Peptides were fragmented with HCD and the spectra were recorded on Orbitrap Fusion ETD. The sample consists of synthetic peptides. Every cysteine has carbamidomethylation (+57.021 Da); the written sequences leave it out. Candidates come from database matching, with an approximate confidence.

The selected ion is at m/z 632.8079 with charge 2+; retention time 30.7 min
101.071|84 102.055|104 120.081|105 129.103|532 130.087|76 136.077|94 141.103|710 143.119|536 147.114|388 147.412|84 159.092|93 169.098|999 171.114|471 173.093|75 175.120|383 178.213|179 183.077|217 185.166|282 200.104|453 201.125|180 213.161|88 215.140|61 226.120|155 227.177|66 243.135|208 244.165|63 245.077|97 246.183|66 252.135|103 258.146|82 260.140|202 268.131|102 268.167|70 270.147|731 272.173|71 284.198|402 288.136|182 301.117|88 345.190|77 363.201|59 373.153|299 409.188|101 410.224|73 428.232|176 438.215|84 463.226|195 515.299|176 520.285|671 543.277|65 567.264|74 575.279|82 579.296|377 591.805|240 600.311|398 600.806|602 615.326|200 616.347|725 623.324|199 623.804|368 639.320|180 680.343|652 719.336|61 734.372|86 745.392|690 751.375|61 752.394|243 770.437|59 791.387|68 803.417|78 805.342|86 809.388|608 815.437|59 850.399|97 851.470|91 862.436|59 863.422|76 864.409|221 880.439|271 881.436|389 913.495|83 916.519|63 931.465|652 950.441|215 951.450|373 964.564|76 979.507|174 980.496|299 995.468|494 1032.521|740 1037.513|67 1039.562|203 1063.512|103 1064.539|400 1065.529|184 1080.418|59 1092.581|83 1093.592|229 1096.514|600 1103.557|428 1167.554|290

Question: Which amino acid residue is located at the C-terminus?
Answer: Arginine, i.e. R.

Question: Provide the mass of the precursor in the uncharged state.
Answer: The calculation (m/z − 1.00728) × 2 returns 1263.601 Da.

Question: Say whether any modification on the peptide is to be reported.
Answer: Yes. Modification entry: oxidation on M10.

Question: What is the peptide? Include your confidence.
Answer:
#1 PATWETGISM[+15.9949]R (99%)

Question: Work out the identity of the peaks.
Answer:
102.055 → imm. E
141.103 → a2
159.092 → imm. W
169.098 → b2
175.120 → y1
252.135 → b3-18
258.146 → internal GIS
270.147 → b3
345.190 → y3-64
409.188 → y3
438.215 → b4-18
515.299 → y5-64
567.264 → b5-18
575.279 → y10-18(2+)
579.296 → y5
600.806 → p-64(2+)
616.347 → y6-64
623.804 → p-18(2+)
680.343 → y6
745.392 → y7-64
809.388 → y7
931.465 → y8-64
995.468 → y8
1032.521 → y9-64
1096.514 → y9
1103.557 → y10-64
1167.554 → y10

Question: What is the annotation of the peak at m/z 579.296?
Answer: At m/z 579.296 the ion is y5, which denotes the last 5 residues (GISMR), charge 1+.

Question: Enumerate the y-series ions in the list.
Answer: y1, y3, y5, y6, y7, y8, y9 and y10.